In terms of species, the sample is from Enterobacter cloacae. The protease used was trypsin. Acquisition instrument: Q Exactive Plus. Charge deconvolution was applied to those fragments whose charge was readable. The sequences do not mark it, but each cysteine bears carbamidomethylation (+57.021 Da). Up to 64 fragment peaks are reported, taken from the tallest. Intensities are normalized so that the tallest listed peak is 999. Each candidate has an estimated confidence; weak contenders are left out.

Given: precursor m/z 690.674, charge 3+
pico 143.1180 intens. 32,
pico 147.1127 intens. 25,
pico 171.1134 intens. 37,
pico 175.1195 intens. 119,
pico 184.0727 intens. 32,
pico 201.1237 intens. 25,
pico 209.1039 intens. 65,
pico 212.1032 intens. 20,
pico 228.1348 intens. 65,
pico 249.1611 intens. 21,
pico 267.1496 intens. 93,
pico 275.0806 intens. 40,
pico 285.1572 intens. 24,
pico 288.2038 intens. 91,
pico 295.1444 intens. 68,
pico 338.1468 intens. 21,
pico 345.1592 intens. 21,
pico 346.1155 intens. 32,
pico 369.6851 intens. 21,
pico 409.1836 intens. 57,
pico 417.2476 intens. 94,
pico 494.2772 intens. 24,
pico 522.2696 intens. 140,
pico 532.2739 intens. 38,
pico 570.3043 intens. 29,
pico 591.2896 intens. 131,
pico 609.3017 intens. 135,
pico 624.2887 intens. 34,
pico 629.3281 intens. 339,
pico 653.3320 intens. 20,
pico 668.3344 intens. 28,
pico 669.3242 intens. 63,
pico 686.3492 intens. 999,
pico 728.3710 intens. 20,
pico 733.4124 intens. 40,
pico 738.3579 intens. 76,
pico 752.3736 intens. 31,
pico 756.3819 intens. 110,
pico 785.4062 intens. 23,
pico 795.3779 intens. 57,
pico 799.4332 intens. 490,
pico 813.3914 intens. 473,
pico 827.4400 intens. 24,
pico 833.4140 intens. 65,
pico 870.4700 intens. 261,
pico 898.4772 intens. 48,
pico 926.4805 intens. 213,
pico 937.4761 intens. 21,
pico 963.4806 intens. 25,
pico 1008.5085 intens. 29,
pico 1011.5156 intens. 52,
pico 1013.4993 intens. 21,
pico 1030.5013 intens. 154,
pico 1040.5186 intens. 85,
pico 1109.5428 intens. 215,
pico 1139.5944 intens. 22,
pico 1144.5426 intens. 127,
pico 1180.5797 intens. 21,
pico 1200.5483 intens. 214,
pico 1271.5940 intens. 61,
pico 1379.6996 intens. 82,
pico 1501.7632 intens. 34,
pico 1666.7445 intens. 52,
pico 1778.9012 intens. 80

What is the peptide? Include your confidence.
{"HAEALSFGLNCALGPDELR": 0.99}

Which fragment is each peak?
y6 686.3492
y7 799.4332
b8 813.3914
y5 629.3281
y8 870.4700
b11 1200.5483
b9 926.4805
y9 1030.5013
b5 522.2696
b6 609.3017
b6-H2O 591.2896
y10 1144.5426
y1 175.1195
y3 417.2476
y2 288.2038
b10 1040.5186
b7-H2O 738.3579
b2 209.1039
int(LN) 228.1348
y6-NH3 669.3242
b12 1271.5940
b8-H2O 795.3779
b4 409.1836
a9 898.4772
int(NC) 275.0806
y4 532.2739
int(GL) 171.1134
int(GL-CO) 143.1180
y6-H2O 668.3344
int(LS) 201.1237
int(GLN) 285.1572
a5 494.2772
int(CAL) 345.1592
b3 338.1468
b7-H2O++ 369.6851

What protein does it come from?
Methionine synthase (TUM16652_32540, A0ABD0BWX8), residues 237 to 255; the same sequence is also encoded elsewhere (other genes: 7).

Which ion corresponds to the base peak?
The ion y6 gives the peak at m/z 686.3492; it corresponds to the last 6 residues (GPDELR), charge 1+.

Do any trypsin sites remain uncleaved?
It has none.